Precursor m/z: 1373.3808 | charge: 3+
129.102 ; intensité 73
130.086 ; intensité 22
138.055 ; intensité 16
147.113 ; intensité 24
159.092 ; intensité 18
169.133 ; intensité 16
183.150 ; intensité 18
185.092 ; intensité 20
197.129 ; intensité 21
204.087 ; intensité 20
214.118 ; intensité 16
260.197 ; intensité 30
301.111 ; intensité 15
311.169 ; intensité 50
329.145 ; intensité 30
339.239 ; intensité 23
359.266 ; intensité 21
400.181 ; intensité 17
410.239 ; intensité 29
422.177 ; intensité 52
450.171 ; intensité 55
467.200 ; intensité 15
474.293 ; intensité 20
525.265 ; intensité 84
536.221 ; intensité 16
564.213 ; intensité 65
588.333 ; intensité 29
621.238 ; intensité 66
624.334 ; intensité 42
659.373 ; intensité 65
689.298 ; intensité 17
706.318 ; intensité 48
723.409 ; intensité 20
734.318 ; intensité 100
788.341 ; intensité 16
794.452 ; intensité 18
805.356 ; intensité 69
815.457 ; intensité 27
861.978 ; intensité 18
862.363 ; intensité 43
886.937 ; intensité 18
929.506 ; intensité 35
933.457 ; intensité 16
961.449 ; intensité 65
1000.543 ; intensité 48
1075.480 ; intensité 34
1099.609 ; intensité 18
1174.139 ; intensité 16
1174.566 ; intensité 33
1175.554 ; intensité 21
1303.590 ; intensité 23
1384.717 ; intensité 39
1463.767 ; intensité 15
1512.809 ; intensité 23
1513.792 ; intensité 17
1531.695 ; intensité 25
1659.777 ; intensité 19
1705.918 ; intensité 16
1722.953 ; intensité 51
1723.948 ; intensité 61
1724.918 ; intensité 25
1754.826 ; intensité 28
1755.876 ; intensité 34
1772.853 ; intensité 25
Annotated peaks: y1 +K at 147.11; y2 +L at 260.20; y3 +V at 359.27; y4 +D at 474.29; y5 +N at 588.33; y6 +A at 659.37; y8 +GV at 815.46; y9 +N at 929.51; y10 +A at 1000.54; y11 +V at 1099.61; y14 +GNN at 1384.72; y15 +K at 1512.81; y17 +PI at 1722.95; y17^2 at 861.98; b4 at 450.17; b5 +N at 564.21; b6 +G at 621.24; b7 +L at 734.32; b8 +A at 805.36; b10 +GV at 961.45; b11 +N at 1075.48; b12 +V at 1174.57; b13 +E at 1303.59; b15 +NN at 1531.70; b16 +K at 1659.78; b17 +I at 1772.85; b17^2 at 886.94; y1-H2O at 129.10; y1-NH3 at 130.09; y17-NH3 at 1705.92; y28-H2O^2 at 1463.77; b8-NH3 at 788.34; a4 at 422.18; a5 at 536.22; a10 at 933.46; PV-CO internal at 169.13; PV internal at 197.13; VN internal at 214.12; PVN internal at 311.17; NVD internal at 329.15; KIP internal at 339.24; VAND internal at 400.18; PVNV internal at 410.24; PVNVD internal at 525.27; PVNVDV internal at 624.33; y17 isotope at 1723.95
Sequences that fit:
1. (-17.03)-QSNHNGLAGVNVENNKIPVNVDVPIKGNNVANGVANDVLK (very strong)
Formula: C176H289N55O59
Intensity explained: 80%
Backbone bonds with an ion: 25 of 39
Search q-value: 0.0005
From protein: Uncharacterized protein (AFUA_4G09310, Q4WPH8)
Location: 157-196
Neutral mass: 4117.121 Da
Order not fixed by the main ion series: Q1-H4, G9-V10, P18-V23, P24-I25, G27-N29, G33-V34

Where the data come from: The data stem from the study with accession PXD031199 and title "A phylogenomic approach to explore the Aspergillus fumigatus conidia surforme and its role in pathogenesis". The sample: material: conidial surface peptides (trypsin shaving); medium: potato dextrose agar. The proteins were cleaved with trypsin. Recorded on Q Exactive HF.